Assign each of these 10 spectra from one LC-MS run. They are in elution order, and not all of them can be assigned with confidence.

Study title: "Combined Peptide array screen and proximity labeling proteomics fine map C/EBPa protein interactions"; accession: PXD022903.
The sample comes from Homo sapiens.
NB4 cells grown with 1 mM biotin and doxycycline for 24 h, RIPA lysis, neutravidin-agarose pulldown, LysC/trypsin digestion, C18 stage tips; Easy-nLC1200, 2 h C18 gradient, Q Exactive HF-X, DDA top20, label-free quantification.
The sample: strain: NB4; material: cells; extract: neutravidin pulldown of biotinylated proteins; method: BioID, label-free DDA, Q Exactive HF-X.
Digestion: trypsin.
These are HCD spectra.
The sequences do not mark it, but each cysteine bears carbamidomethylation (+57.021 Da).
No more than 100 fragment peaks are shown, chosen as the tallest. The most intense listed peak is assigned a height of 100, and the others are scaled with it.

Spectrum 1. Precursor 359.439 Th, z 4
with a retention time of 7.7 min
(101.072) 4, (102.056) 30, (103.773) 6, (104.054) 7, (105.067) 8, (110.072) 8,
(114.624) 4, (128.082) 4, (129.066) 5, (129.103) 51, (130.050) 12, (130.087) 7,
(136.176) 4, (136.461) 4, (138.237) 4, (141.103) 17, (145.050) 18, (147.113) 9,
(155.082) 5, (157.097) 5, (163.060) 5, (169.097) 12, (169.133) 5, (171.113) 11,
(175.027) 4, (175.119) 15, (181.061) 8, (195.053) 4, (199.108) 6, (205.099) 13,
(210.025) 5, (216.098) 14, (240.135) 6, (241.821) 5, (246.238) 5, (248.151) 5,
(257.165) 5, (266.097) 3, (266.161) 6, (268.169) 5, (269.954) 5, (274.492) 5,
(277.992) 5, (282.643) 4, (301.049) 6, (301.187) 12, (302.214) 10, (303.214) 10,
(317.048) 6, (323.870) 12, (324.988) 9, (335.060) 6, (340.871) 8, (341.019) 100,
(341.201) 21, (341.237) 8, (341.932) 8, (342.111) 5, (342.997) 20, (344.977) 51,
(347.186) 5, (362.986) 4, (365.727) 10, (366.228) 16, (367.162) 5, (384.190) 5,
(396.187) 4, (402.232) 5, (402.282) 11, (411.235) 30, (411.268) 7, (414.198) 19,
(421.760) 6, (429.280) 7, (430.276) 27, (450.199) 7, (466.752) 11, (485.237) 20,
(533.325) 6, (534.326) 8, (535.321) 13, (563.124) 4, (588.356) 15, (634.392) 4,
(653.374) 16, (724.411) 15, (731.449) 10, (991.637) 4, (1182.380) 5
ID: TPSQAEPASHKGPK 99%
Modifications: none
Explained intensity: 28%
Bond coverage: 9 of 13
Source protein: Acetyl-CoA carboxylase 2 (ACACB, O00763)
Organism: Homo sapiens
Neutral mass: 1433.727 Da
Marked peaks: 101.072 is imm Q; 102.056 is imm E; 110.072 is imm H; 129.103 is y1-H2O+; 130.087 is y1-NH3+; 147.113 is y1+; 171.113 is a2+; 199.108 is b2+; 274.492 is y8+++; 301.187 is y3+; 396.187 is b4-H2O+; 402.232 is y8-H2O++; 411.235 is y8++; 414.198 is b4+; 429.280 is y4+; 466.752 is y9-H2O++; 485.237 is b5+; 653.374 is y6+; 724.411 is y7+

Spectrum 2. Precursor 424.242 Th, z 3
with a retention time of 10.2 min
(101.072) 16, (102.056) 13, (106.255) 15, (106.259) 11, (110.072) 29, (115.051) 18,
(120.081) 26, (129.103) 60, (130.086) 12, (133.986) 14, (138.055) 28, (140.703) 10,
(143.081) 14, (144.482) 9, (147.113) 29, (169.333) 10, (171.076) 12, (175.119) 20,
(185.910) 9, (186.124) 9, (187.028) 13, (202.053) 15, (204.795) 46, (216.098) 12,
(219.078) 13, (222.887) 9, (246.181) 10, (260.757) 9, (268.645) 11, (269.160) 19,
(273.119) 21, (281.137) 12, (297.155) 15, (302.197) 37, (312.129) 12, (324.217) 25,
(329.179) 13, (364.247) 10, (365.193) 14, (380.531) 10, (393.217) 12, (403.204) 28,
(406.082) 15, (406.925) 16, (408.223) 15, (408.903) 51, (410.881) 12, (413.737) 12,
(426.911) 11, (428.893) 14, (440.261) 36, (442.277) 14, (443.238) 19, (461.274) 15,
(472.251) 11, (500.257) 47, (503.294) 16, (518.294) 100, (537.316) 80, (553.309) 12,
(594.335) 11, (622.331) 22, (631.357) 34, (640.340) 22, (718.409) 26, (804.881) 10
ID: KPAQQSLGSQVK 99%
Modifications: none
Explained intensity: 30%
Bond coverage: 6 of 11
Source protein: Homeobox protein CDX-2 (CDX2, Q99626)
Organism: Homo sapiens
Neutral mass: 1269.704 Da
Marked peaks: 101.072 is imm Q; 129.103 is y1-H2O+; 130.086 is y1-NH3+; 147.113 is y1+; 246.181 is y2+; 268.645 is b5-NH3++; 273.119 is internal GSQ; 297.155 is internal PAQ; 329.179 is internal QSL; 408.223 is b4-NH3+; 461.274 is y4+; 518.294 is y5+; 553.309 is b5+; 622.331 is b6-H2O+; 640.340 is b6+; 718.409 is y7+

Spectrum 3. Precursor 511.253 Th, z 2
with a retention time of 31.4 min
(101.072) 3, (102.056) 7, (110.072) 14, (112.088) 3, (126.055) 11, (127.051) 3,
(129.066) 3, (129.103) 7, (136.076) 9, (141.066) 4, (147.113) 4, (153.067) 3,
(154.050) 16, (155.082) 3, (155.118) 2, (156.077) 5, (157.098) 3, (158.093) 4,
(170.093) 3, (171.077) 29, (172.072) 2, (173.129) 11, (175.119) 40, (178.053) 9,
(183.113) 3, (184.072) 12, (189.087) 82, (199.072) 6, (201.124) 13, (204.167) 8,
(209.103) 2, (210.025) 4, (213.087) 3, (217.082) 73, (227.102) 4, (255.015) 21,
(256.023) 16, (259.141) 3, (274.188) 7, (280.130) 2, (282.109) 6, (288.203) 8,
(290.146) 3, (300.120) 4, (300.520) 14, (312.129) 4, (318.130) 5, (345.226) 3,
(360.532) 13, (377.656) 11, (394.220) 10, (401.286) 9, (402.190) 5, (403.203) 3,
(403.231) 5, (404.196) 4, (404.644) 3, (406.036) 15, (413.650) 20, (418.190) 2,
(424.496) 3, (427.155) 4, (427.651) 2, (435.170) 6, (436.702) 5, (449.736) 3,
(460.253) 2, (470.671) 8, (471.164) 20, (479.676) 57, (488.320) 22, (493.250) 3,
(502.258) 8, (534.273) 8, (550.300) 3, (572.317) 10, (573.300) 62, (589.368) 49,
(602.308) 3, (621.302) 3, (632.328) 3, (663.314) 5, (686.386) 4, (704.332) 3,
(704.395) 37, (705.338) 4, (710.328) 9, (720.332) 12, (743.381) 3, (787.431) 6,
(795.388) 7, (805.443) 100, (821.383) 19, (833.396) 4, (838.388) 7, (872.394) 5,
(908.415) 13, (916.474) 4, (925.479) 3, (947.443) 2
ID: LSTGEMEVR 90%
Modifications: none
Explained intensity: 14%
Bond coverage: 8 of 8
Source protein: Zinc fingers and homeoboxes protein 3 (ZHX3, Q9H4I2)
Organism: Homo sapiens
Neutral mass: 1020.491 Da
Marked peaks: 102.056 is imm E; 112.088 is imm R-NH3; 158.093 is y1-NH3+; 173.129 is a2+; 175.119 is y1+; 183.113 is b2-H2O+; 201.124 is b2+; 274.188 is y2+; 402.190 is y7-H2O++; 403.231 is y3+; 534.273 is y4+; 663.314 is y5+; 720.332 is y6+; 821.383 is y7+; 908.415 is y8+

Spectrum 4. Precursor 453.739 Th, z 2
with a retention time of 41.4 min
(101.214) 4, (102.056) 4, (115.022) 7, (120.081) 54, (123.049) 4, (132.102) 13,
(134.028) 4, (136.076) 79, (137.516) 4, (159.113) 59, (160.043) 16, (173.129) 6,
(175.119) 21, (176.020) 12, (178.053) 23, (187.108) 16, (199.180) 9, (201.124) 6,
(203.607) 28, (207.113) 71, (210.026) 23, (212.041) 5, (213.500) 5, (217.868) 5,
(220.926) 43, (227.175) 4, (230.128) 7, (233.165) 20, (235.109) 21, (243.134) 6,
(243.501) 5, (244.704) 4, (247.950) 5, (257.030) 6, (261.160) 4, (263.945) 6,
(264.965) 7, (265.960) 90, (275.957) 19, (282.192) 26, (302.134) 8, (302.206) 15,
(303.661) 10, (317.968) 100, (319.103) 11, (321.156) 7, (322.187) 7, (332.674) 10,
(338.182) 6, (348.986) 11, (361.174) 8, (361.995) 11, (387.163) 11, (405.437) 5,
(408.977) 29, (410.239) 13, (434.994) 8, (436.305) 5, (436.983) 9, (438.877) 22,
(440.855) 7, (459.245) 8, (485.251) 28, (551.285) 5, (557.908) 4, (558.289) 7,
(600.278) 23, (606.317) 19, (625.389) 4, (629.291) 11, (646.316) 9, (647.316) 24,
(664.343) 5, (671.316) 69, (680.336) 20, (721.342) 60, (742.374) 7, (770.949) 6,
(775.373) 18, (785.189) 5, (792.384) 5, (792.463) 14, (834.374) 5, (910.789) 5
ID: FIRDDQL 50%
Neutral mass: 905.463 Da
Marked peaks: 120.081 is imm F; 132.102 is y1+; 233.165 is a2+; 243.134 is y2-NH3+; 261.160 is b2+; 629.291 is y5-NH3+; 646.316 is y5+; 647.316 is b5+; 742.374 is y6-NH3+; 775.373 is b6+
Likely also present: AYADFYR, charge 2, m/z 453.21; its peaks: 175.119 is y1+; 235.109 is b2+; 338.182 is y2+; 485.251 is y3+; 600.278 is y4+; 671.316 is y5+; 834.374 is y6+

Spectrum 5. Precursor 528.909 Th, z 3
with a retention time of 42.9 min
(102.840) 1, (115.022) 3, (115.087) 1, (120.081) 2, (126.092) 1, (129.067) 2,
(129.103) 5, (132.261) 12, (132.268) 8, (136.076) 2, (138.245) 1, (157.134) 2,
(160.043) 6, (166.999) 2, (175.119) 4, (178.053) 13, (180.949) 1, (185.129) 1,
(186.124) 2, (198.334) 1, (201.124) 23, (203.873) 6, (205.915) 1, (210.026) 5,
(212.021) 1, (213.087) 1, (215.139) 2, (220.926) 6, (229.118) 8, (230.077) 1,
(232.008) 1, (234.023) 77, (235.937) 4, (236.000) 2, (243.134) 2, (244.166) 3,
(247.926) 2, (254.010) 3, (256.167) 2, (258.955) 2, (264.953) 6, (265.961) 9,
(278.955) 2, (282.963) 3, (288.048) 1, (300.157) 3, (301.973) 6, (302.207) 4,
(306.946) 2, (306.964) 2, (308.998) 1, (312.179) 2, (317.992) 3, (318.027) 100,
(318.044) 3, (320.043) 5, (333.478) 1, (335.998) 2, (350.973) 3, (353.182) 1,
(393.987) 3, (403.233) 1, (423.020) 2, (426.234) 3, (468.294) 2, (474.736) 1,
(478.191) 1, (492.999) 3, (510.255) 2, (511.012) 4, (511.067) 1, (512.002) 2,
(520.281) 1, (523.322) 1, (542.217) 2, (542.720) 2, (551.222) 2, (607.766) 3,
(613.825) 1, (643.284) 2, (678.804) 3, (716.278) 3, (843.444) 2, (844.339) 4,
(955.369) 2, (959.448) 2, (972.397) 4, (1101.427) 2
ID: DLAALEQQCDEHR 99%
Modifications: only the fixed ones
Explained intensity: 16%
Bond coverage: 9 of 12
Source protein: Glucocorticoid modulatory element-binding protein 2 (GMEB2, Q9UKD1)
Organism: Homo sapiens
Neutral mass: 1583.705 Da
Marked peaks: 175.119 is y1+; 201.124 is a2+; 229.118 is b2+; 300.157 is b3+; 312.179 is y2+; 353.182 is b4-H2O+; 478.191 is y7-NH3++; 542.217 is y8-H2O++; 542.720 is y8-H2O++ iso1; 551.222 is y8++; 607.766 is y9++; 643.284 is y10++; 678.804 is y11++; 716.278 is y5+; 844.339 is y6+; 955.369 is y7-NH3+; 972.397 is y7+

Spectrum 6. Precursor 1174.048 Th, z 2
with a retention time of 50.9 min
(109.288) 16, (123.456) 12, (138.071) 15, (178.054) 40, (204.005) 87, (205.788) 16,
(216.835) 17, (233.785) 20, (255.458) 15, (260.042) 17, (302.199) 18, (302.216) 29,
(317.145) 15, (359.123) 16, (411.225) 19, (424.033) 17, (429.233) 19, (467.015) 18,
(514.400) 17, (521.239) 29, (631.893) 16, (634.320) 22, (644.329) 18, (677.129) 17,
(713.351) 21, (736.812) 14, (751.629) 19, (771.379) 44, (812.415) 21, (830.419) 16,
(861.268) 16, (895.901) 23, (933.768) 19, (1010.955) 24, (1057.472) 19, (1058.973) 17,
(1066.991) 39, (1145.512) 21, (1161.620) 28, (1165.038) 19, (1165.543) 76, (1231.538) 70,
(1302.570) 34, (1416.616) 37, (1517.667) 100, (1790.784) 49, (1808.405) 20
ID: VDLTQSSVTNASSGNDHLNMEK 99%
Modifications: none
Explained intensity: 54%
Bond coverage: 12 of 21
Source protein: Probable JmjC domain-containing histone demethylation protein 2C (JMJD1C, Q15652)
Organism: Homo sapiens
Neutral mass: 2346.081 Da
Marked peaks: 317.145 is internal TQS; 411.225 is b4-H2O+; 429.233 is b4+; 521.239 is y4+; 634.320 is y5+; 644.329 is b6+; 713.351 is b7-H2O+; 771.379 is y6+; 812.415 is b8-H2O+; 830.419 is b8+; 895.901 is y17++; 1057.472 is y9+; 1066.991 is y20++; 1165.038 is parent-H2O++; 1165.543 is parent-NH3++; 1231.538 is y11+; 1302.570 is y12+; 1416.616 is y13+; 1517.667 is y14+; 1790.784 is y17+

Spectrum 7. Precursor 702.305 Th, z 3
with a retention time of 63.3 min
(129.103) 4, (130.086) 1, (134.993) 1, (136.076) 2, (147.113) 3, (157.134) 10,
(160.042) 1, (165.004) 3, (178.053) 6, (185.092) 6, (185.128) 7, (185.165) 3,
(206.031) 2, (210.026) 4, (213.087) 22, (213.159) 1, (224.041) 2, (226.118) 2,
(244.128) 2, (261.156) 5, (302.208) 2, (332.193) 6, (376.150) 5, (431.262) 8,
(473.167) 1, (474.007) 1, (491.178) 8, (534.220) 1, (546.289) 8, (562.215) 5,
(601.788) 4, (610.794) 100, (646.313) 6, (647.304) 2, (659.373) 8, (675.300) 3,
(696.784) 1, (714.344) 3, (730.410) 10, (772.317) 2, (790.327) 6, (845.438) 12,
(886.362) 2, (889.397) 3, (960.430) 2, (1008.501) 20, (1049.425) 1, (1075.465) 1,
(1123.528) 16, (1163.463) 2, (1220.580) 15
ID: LVGGGESNPMNYNSYMDEK 90%
Modifications: none
Explained intensity: 7%
Bond coverage: 7 of 18
Source protein: Friend leukemia integration 1 transcription factor (FLI1, Q01543)
Organism: Homo sapiens
Neutral mass: 2103.893 Da
Marked peaks: 129.103 is y1-H2O+; 130.086 is y1-NH3+; 136.076 is imm Y; 147.113 is y1+; 185.165 is a2+; 213.159 is b2+; 714.344 is b8+; 772.317 is y6+; 886.362 is y7+; 1049.425 is y8+; 1163.463 is y9+
Likely also present: LAPDYDALDVANK, charge 2, m/z 702.85; its peaks: 185.128 is b2+; 261.156 is y2+; 332.193 is y3+; 431.262 is y4+; 546.289 is y5+; 659.373 is y6+; 675.300 is b6+; 730.410 is y7+; 845.438 is y8+; 1008.501 is y9+; 1123.528 is y10+; 1220.580 is y11+

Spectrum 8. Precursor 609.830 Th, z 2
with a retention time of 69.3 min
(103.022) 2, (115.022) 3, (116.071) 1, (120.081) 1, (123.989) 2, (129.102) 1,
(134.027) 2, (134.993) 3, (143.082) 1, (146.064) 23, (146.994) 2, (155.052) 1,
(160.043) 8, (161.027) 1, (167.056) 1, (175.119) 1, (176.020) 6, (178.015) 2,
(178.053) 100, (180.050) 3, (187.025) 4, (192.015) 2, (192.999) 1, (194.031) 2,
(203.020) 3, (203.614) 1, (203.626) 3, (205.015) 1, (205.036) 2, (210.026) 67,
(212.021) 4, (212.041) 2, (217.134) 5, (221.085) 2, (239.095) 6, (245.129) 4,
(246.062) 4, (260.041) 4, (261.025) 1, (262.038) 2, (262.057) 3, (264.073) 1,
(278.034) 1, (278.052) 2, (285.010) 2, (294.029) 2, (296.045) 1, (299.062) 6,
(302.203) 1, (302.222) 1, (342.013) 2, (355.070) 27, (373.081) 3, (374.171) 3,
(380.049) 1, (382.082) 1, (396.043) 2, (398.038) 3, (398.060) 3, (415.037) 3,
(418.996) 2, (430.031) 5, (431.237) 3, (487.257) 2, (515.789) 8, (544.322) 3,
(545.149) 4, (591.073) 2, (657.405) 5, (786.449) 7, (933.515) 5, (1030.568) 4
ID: STPFELIQQR 90%
Modifications: none
Explained intensity: 9%
Bond coverage: 7 of 9
Source protein: Tyrosine-protein phosphatase non-receptor type 22 (PTPN22, Q9Y2R2)
Organism: Homo sapiens
Neutral mass: 1217.645 Da
Marked peaks: 120.081 is imm F; 175.119 is y1+; 431.237 is y3+; 515.789 is y8++; 544.322 is y4+; 657.405 is y5+; 786.449 is y6+; 933.515 is y7+; 1030.568 is y8+

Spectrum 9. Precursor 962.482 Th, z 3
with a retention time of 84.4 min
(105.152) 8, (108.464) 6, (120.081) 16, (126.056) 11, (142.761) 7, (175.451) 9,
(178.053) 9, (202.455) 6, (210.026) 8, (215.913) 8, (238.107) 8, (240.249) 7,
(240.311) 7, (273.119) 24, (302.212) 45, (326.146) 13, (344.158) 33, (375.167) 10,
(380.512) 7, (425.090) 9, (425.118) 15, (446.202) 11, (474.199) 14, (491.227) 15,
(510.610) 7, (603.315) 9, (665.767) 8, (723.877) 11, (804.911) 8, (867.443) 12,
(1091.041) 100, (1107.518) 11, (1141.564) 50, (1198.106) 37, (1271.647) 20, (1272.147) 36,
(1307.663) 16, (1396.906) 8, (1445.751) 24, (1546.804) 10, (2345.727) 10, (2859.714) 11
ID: SANAFLTPSYTWTPLKTEVDESQATK 90%
Modifications: none
Explained intensity: 58%
Bond coverage: 8 of 25
Source protein: Disks large-associated protein 5 (DLGAP5, Q15398)
Organism: Homo sapiens
Neutral mass: 2884.424 Da
Marked peaks: 120.081 is imm F; 273.119 is b3+; 326.146 is b4-H2O+; 344.158 is b4+; 474.199 is b5-NH3+; 491.227 is b5+; 1091.041 is y19++; 1107.518 is y10+; 1141.564 is y20++; 1198.106 is y21++; 1271.647 is y22++; 1272.147 is y22++ iso1; 1445.751 is y13+; 1546.804 is y14+

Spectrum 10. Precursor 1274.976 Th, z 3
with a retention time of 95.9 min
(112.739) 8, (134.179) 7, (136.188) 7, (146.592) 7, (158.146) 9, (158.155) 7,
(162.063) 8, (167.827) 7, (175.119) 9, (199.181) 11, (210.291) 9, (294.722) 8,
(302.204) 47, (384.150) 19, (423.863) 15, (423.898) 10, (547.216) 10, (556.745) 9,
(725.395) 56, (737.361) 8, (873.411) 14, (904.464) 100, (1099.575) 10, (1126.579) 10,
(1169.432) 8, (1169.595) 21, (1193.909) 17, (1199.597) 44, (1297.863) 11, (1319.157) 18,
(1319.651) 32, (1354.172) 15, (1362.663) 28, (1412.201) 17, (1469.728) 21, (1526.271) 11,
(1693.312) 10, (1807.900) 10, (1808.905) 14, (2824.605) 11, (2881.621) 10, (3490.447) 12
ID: LLPNGDYLNVSPSDAVTTGTPPDFFSAALHPGGEPLR 60%
Neutral mass: 3821.906 Da
Marked peaks: 175.119 is y1+; 199.181 is a2+; 384.150 is internal PNGD; 547.216 is internal PNGDY; 725.395 is y7+; 904.464 is y17++; 1099.575 is b10+; 1169.595 is y23++; 1319.157 is y26++; 1319.651 is y26++ iso1; 1354.172 is y27-NH3++; 1362.663 is y27++; 1412.201 is y28++; 1693.312 is y33++; 1807.900 is y17+; 1808.905 is y17+ iso1